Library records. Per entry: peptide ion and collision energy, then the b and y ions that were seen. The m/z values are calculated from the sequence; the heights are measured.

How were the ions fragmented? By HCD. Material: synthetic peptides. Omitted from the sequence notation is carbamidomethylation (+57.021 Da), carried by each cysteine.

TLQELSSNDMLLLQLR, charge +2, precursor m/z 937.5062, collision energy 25
175.1190 | 0.09 = y(1);
215.1390 | 0.12 = b(2);
288.2030 | 0.19 = y(2);
343.1976 | 0.20 = b(3);
416.2616 | 0.46 = y(3);
472.2402 | 0.38 = b(4);
529.3456 | 0.44 = y(4);
585.3243 | 0.23 = b(5);
642.4297 | 0.34 = y(5);
645.3477 | 0.01 = y(11)²⁺;
672.3563 | 0.09 = b(6);
701.8898 | 0.01 = y(12)²⁺;
755.5138 | 0.17 = y(6);
759.3883 | 0.02 = b(7);
766.4111 | 0.01 = y(13)²⁺;
830.4404 | 0.26 = y(14)²⁺;
873.4312 | 0.02 = b(8);
886.5543 | 0.12 = y(7);
886.9824 | 0.01 = y(15)²⁺;
988.4582 | 0.03 = b(9);
1001.5812 | 0.15 = y(8);
1115.6241 | 0.20 = y(9);
1119.4987 | 0.04 = b(10);
1202.6561 | 0.45 = y(10);
1232.5828 | 0.06 = b(11);
1289.6882 | 1.00 = y(11);
1345.6667 | 0.06 = b(12);
1402.7722 | 0.34 = y(12);
1458.7509 | 0.04 = b(13);
1531.8148 | 0.25 = y(13);
1586.8094 | 0.01 = b(14);
1659.8734 | 0.05 = y(14);
1699.8936 | 0.02 = b(15)

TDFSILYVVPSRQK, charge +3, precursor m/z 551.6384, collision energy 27
147.1128 | 0.01 = y(1);
217.0819 | 0.43 = b(2);
275.1714 | 0.01 = y(2);
308.1823 | 0.12 = y(5)²⁺;
357.7165 | 0.05 = y(6)²⁺;
364.1503 | 0.05 = b(3);
407.2507 | 0.02 = y(7)²⁺;
431.2725 | 0.01 = y(3);
451.1823 | 0.02 = b(4);
488.7823 | 0.11 = y(8)²⁺;
518.3045 | 0.02 = y(4);
545.3244 | 0.22 = y(9)²⁺;
564.2664 | 0.02 = b(5);
601.8664 | 0.19 = y(10)²⁺;
615.3573 | 0.76 = y(5);
645.3824 | 0.44 = y(11)²⁺;
677.3505 | 0.04 = b(6);
714.4257 | 0.26 = y(6);
718.9166 | 1.00 = y(12)²⁺;
776.4301 | 0.25 = y(13)²⁺;
813.4941 | 0.19 = y(7);
840.4138 | 0.05 = b(7);
939.4822 | 0.03 = b(8);
976.5574 | 0.17 = y(8);
1089.6415 | 0.05 = y(9);
1202.7256 | 0.01 = y(10)

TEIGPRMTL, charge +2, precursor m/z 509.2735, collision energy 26
132.1019 | 0.05 = y(1);
231.0975 | 0.83 = b(2);
233.1496 | 0.03 = y(2);
309.1756 | 0.02 = y(5)²⁺;
337.6863 | 0.01 = y(6)²⁺;
344.1816 | 0.08 = b(3);
393.2024 | 0.01 = b(7)²⁺;
394.2284 | 0.24 = y(7)²⁺;
401.2031 | 0.03 = b(4);
443.7262 | 0.03 = b(8)²⁺;
458.7497 | 0.01 = y(8)²⁺;
520.2912 | 0.01 = y(4);
617.3439 | 0.22 = y(5);
654.3569 | 0.01 = b(6);
674.3654 | 0.88 = y(6);
785.3975 | 0.04 = b(7);
787.4495 | 1.00 = y(7);
886.4451 | 0.06 = b(8);
916.4921 | 0.03 = y(8)

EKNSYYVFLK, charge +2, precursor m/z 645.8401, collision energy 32
147.1128 | 0.78 = y(1);
258.1448 | 0.15 = b(2);
260.1969 | 0.52 = y(2);
372.1878 | 0.17 = b(3);
407.2653 | 0.74 = y(3);
459.2198 | 0.04 = b(4);
506.3337 | 0.31 = y(4);
581.3188 | 0.24 = y(9)²⁺;
622.2831 | 0.04 = b(5);
669.3970 | 0.42 = y(5);
785.3464 | 0.05 = b(6);
832.4603 | 0.30 = y(6);
884.4149 | 0.10 = b(7);
919.4924 | 0.60 = y(7);
1031.4833 | 0.07 = b(8);
1033.5353 | 1.00 = y(8);
1144.5674 | 0.04 = b(9)

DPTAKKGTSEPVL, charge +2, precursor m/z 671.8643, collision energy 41
132.1019 | 0.13 = y(1);
213.0870 | 0.69 = b(2);
231.1703 | 0.43 = y(2);
314.1347 | 1.00 = b(3);
328.2231 | 0.88 = y(3);
385.1718 | 0.24 = b(4);
400.2191 | 0.06 = b(8)²⁺;
508.2564 | 0.04 = b(10)²⁺;
513.2667 | 0.12 = b(5);
556.7828 | 0.17 = b(11)²⁺;
641.3617 | 0.05 = b(6);
698.3832 | 0.10 = b(7);
799.4308 | 0.47 = b(8);
830.4618 | 0.07 = y(8);
886.4629 | 0.05 = b(9);
1015.5055 | 0.19 = b(10);
1029.5939 | 0.07 = y(10)

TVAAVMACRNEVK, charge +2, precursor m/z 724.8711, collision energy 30
147.1128 | 0.81 = y(1);
201.1234 | 0.92 = b(2);
246.1812 | 0.48 = y(2);
272.1605 | 0.64 = b(3);
343.1976 | 0.69 = b(4);
553.7759 | 0.15 = y(9)²⁺;
589.2944 | 0.27 = y(10)²⁺;
624.8130 | 1.00 = y(11)²⁺;
674.3472 | 0.17 = y(12)²⁺;
805.3985 | 0.21 = y(6);
876.4356 | 0.66 = y(7);
1007.4761 | 0.96 = y(8);
1106.5446 | 0.63 = y(9);
1177.5817 | 0.26 = y(10);
1203.5609 | 0.46 = b(11);
1248.6188 | 0.76 = y(11);
1302.6293 | 0.24 = b(12)

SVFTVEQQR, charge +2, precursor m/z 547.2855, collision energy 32
175.1190 | 0.14 = y(1);
187.1077 | 0.66 = b(2);
280.6430 | 0.01 = y(4)²⁺;
303.1775 | 0.10 = y(2);
330.1772 | 0.17 = y(5)²⁺;
334.1761 | 0.12 = b(3);
380.7010 | 0.04 = y(6)²⁺;
431.2361 | 0.32 = y(3);
435.2238 | 0.08 = b(4);
454.2352 | 0.10 = y(7)²⁺;
534.2922 | 0.01 = b(5);
560.2787 | 0.88 = y(4);
659.3471 | 0.87 = y(5);
663.3348 | 0.01 = b(6);
760.3948 | 0.90 = y(6);
791.3934 | 0.01 = b(7);
907.4632 | 1.00 = y(7);
1006.5316 | 0.01 = y(8)

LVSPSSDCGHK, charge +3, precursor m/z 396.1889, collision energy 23
147.1128 | 0.02 = y(1);
213.1598 | 0.17 = b(2);
251.1156 | 0.02 = y(4)²⁺;
300.1918 | 0.03 = b(3);
395.6610 | 0.05 = y(7)²⁺;
444.1874 | 0.42 = y(8)²⁺;
487.7035 | 1.00 = y(9)²⁺;
501.2238 | 0.04 = y(4);
537.2377 | 0.10 = y(10)²⁺;
616.2508 | 0.02 = y(5);
703.2828 | 0.05 = y(6);
790.3148 | 0.10 = y(7)

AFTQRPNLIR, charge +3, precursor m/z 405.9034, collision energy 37
175.1190 | 0.88 = y(1);
219.1128 | 0.12 = b(2);
288.2030 | 0.11 = y(2);
306.6950 | 0.09 = y(5)²⁺;
320.1605 | 0.01 = b(3);
384.7456 | 0.12 = y(6)²⁺;
401.2871 | 0.09 = y(3);
448.7749 | 0.33 = y(7)²⁺;
499.2987 | 0.98 = y(8)²⁺;
515.3300 | 0.09 = y(4);
572.8329 | 0.14 = y(9)²⁺;
612.3828 | 1.00 = y(5)